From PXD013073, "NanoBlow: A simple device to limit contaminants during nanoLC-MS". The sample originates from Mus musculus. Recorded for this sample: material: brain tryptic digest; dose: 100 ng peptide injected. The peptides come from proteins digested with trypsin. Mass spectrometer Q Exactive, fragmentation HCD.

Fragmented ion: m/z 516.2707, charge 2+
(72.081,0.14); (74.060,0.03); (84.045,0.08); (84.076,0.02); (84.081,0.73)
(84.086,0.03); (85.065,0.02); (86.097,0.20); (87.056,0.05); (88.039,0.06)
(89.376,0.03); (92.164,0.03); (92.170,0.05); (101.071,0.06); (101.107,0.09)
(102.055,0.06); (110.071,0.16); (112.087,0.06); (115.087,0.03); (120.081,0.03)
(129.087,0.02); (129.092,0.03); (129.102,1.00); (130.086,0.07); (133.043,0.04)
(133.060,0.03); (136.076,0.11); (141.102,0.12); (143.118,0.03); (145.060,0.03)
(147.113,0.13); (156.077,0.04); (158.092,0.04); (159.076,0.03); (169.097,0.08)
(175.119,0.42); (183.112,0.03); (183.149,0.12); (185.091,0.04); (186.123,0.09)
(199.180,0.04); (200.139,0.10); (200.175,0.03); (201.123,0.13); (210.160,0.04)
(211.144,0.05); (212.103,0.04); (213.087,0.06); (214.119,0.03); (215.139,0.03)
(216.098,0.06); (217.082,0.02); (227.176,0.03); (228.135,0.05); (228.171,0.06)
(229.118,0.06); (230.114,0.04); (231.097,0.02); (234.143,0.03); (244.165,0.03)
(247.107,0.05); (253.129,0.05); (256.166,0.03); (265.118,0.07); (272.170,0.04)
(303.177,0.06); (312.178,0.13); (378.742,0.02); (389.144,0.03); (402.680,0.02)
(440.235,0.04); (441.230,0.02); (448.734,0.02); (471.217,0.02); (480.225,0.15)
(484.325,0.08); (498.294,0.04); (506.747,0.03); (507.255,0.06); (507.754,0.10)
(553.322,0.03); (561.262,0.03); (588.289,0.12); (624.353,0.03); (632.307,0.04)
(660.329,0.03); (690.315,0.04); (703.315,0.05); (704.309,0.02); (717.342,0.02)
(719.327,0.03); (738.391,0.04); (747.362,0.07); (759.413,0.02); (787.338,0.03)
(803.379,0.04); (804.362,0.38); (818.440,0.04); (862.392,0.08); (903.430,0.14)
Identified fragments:
175.119  y1
312.178  y2
588.289  y4
703.315  y5
804.362  y6
402.680  y6^2
903.430  y7
228.171  b2
158.092  y1-NH3
787.338  y6-NH3
210.160  b2-H2O
211.144  b2-NH3
101.107  a1
200.175  a2
507.754  precursor-NH3^2
72.081  imm. V
74.060  imm. T
84.045  imm. E-H2O
84.081  imm. K-NH3
88.039  imm. D
102.055  imm. E
110.071  imm. H
112.087  imm. R-NH3
120.081  imm. F
Peptide matches:
  KVTDFEHR - high, 99%
Modifications: none; Calculated mass: 1030.5196 Da; Precursor error: +7.0 ppm; Bond coverage: 6 of 7; Protein's organism: Mus musculus; Residues whose order the peaks leave open: F5-E6